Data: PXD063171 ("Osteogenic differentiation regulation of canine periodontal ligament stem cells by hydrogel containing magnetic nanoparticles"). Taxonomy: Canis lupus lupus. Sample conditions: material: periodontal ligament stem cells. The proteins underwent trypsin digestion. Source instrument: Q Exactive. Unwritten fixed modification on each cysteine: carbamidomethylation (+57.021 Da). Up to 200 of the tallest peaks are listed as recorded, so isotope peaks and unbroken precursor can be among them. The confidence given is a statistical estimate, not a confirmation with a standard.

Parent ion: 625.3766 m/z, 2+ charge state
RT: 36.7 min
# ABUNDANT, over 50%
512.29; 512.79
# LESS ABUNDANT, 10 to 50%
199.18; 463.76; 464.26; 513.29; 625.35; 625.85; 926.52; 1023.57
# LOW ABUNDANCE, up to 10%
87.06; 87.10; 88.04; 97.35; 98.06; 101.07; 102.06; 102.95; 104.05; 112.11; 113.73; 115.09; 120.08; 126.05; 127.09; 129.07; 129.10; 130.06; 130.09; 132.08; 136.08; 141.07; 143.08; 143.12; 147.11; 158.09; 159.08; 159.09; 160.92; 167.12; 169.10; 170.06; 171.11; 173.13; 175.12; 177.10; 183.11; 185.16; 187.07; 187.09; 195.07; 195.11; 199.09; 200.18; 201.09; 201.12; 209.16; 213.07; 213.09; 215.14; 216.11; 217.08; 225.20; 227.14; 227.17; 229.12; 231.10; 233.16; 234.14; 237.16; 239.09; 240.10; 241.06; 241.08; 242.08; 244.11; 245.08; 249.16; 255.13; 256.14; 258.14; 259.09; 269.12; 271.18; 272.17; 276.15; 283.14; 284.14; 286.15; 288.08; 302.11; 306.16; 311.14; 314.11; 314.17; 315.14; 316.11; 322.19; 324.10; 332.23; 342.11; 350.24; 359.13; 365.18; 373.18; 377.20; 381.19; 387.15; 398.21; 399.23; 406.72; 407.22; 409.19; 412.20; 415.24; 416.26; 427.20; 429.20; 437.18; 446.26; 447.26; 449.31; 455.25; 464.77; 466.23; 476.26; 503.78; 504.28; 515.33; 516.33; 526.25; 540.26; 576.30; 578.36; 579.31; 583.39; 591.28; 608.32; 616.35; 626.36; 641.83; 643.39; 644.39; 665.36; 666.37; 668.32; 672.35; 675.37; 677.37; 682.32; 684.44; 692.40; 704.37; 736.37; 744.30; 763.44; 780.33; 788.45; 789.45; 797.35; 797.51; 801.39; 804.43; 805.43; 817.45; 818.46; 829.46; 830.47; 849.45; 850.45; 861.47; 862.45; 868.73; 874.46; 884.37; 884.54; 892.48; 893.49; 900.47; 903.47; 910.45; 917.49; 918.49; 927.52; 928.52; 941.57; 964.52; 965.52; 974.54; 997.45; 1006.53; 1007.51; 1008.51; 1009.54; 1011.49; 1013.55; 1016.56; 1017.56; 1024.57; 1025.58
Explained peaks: 101.07 immonium Q, 158.09 y1-NH3, 159.09 immonium W, 167.12 int. PP-CO, 175.12 y1, 195.11 int. PP, 199.18 a2, 200.18 a2 isotope, 209.16 b2-H2O, 227.17 b2, 256.14 int. PW-CO, 271.18 y2-NH3, 284.14 int. PW, 381.19 int. PPW, 406.72 y6-NH3++, 407.22 y6-NH3++ isotope, 412.20 int. PWQ, 415.24 y6++, 416.26 y3, 455.25 y7-NH3++, 463.76 y7++, 464.26 y7++ isotope, 464.77 y7++ 2nd isotope, 503.78 y8-NH3++, 504.28 y8-NH3++ isotope, 512.29 y8++, 512.79 y8++ isotope, 513.29 y8++ 2nd isotope, 515.33 y4, 516.33 y4 isotope, 608.32 int. PPWQV, 643.39 y5, 644.39 y5 isotope, 736.37 int. PPWQVQ, 829.46 y6, 830.47 y6 isotope, 926.52 y7, 927.52 y7 isotope, 928.52 y7 2nd isotope, 1023.57 y8, 1024.57 y8 isotope, 1025.58 y8 2nd isotope
Peptide candidates:
#1 LLPPWQVQIR, 99%
Modified residues: none; Molecular formula: C60H96N16O13; Calculated mass: 1248.7343 Da; Error: +3.5 ppm; Explained intensity: 52%; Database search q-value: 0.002; Observed mass: 1248.739 Da
Further peaks fit a co-eluting peptide: GWDEALLTMSK, charge 2, m/z 625.81; its peaks: 147.11 y1, 234.14 y2, 244.11 b2, 359.13 b3, 365.18 y3, 466.23 y4, 579.31 y5, 692.40 y6, 763.44 y7, 892.48 y8, 1007.51 y9